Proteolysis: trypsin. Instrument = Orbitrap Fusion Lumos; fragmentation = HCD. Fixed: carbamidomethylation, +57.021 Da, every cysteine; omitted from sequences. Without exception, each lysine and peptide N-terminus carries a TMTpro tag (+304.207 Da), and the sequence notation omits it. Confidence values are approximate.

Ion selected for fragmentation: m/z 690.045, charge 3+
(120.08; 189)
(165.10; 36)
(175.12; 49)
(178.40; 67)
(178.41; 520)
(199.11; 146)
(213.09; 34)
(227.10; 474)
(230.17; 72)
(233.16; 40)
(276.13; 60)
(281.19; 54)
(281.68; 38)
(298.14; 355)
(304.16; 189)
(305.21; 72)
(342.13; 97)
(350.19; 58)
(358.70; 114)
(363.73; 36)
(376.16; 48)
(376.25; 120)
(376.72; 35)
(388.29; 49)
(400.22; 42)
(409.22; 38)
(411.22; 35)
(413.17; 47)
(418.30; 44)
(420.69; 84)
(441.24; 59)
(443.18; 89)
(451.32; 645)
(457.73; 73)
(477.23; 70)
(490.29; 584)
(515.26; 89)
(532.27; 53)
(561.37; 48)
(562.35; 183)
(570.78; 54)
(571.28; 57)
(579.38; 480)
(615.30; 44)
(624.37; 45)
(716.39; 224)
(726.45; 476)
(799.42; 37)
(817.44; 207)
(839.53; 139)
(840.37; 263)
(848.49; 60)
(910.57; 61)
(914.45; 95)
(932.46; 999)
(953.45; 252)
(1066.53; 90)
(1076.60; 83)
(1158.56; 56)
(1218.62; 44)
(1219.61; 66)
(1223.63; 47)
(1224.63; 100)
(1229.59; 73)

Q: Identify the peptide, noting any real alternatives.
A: ANPETDPEALFQK, probability 0.99

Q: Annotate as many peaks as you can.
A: 120.08 = imm. F, 199.11 = int(PE-CO), 213.09 = int(DP), 227.10 = int(PE), 276.13 = int(FQ), 281.68 = y2-NH3^2, 298.14 = int(PEA), 305.21 = tag ion, 342.13 = int(DPE), 363.73 = y3^2, 376.25 = b1, 411.22 = int(PEAL), 413.17 = int(DPEA), 443.18 = int(PETD), 451.32 = y1, 490.29 = b2, 561.37 = y2-H2O, 562.35 = y2-NH3, 579.38 = y2, 716.39 = b4, 726.45 = y3, 799.42 = b5-H2O, 817.44 = b5, 839.53 = y4, 910.57 = y5, 914.45 = b6-H2O, 932.46 = b6, 1158.56 = b8, 1229.59 = b9

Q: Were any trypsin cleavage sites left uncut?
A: No, none.

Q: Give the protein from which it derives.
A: SAGA-associated factor 29 (SGF29, Q96ES7), residues 218 to 230.

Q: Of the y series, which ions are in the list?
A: y1, y2, y3, y4 and y5.